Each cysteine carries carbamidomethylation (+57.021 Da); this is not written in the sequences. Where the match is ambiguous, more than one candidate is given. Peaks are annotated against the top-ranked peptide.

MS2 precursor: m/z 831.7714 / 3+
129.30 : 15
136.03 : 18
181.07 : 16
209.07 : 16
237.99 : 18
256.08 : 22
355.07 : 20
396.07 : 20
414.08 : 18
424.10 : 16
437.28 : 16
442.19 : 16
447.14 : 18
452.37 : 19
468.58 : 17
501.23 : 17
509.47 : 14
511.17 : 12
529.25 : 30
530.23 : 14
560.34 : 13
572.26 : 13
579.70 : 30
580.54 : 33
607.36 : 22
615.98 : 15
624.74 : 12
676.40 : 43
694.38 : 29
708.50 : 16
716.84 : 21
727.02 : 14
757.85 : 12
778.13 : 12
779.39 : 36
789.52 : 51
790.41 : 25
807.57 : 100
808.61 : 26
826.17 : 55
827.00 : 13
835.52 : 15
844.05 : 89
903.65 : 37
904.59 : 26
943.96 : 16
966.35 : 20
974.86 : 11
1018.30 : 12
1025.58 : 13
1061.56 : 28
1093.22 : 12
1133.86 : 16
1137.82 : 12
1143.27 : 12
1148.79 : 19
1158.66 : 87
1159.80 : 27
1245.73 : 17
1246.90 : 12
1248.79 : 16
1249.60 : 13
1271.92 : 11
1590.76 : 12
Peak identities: a2 at 181.07 | b2 at 209.07 | b4 at 437.28 | y4 at 447.14 | y8^2 at 452.37 | y5 or b12^2 at 560.34 | b6 at 607.36 | b13-H2O^2 at 615.98 | b13^2 at 624.74 | b7-H2O at 676.40 | b7 at 694.38 | b15^2 or y14^2 at 716.84 | a8 at 779.39 | b8-H2O or y7-NH3 at 789.52 | b8 at 807.57 | b8 M+1 at 808.61 | precursor-H2O^3 at 826.17 | y17^2 at 844.05 | y8 at 903.65 | y19^2 at 943.96 | y10 at 1061.56 | y23^2 at 1143.27 | y11 at 1158.66 | y11 M+1 at 1159.80 | y12 at 1245.73 | y12 M+1 at 1246.90 | b13 at 1248.79 | b13 M+1 at 1249.60 | b17 at 1590.76
Match: HADIGISLPGTGESPSAPVFIDGKK
Reliability: secure, 99%
Competing matches: none
Formula: C111H177N29O36 | Monoisotopic mass: 2492.2911 Da | Matched intensity: 59% | Cleavages seen: 10 of 24 | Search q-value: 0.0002 | Protein's organism: Methylorubrum extorquens | Measured neutral mass: 2492.292 Da | Order taken from the database: H1-A2, D3-I4, G5-I6, P9-E13, S16-A17, P18-I21, D22-K25

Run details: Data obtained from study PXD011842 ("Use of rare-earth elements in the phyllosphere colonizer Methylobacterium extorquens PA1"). The sample under study is from Methylorubrum extorquens PA1. The sample: strain: PA1; material: bacterial cells. Proteins were cut into peptides with trypsin. Setup: Orbitrap Fusion, HCD. Fragment masses are of low resolution, good to about 0.5 m/z.